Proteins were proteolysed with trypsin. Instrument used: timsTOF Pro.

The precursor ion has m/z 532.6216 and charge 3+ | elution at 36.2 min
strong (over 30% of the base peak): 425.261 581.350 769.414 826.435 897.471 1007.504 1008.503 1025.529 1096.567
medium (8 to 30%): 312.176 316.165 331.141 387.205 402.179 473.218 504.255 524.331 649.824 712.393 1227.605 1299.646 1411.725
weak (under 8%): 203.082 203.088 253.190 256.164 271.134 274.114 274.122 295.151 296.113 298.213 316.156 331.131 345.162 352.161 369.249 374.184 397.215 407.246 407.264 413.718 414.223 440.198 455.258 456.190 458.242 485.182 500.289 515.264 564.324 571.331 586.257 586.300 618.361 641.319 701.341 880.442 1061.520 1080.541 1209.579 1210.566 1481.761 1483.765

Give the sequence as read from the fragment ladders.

The uncharged mass of the precursor at m/z 532.6216 (3+) is 1594.843 Da.

y series, reading in from the C-terminus, initial value water plus a proton (19.018):
y2 312.176: +293.158 = a gap that could be H + R
y3 425.261: +113.085 = L/I
y4 524.331: +99.070 = V
y5 581.350: +57.019 = G
y6 712.393: +131.043 = M
y7 769.414: +57.021 = G
y8 826.435: +57.021 = G
y9 897.471: +71.036 = A
y10 1025.529: +128.058 = Q
y11 1096.567: +71.038 = A
y12 1227.605: +131.038 = M
y14 1411.725: +184.120 = a gap that could be A + L/I
Difference between MH+ and the last y ion: 184.13 = a gap that could be A + L/I

Series: b; read from: N-terminus; start: a proton (1.007):
b? 298.213: +297.206 = unidentified residues
b? 369.249: +71.036 = A
b? 500.289: +131.040 = M
b? 571.331: +71.042 = A

Across the two ladders, b 298.213 to the complement of y 1411.725: 113.08 = L/I

Sequence with mass gaps: <gap 184.13>LAMAQAGGMGVL<gap 293.158>. L = Leu or Ile.

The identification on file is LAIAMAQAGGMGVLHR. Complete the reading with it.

LA accounts for the 184.13 gap (calc. 184.121).
HR accounts for the 293.158 gap (calc. 293.160).
Whole peptide: calculated 1594.844 Da, measured 1594.843.

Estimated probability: 99%
Ion assignments:
312.176	y2
425.261	y3
524.331	y4
581.350	y5
712.393	y6
769.414	y7
826.435	y8
413.718	y8++
897.471	y9
1025.529	y10
1096.567	y11
1227.605	y12
649.824	y13++
1411.725	y14
298.213	b3
369.249	b4
500.289	b5
571.331	b6
295.151	y2-NH3
564.324	y5-NH3
880.442	y9-NH3
1008.503	y10-NH3
203.082	internal AM
256.164	internal AIA
274.122	internal AMA
331.141	internal MAQ
387.205	internal AIAM
402.179	internal AMAQ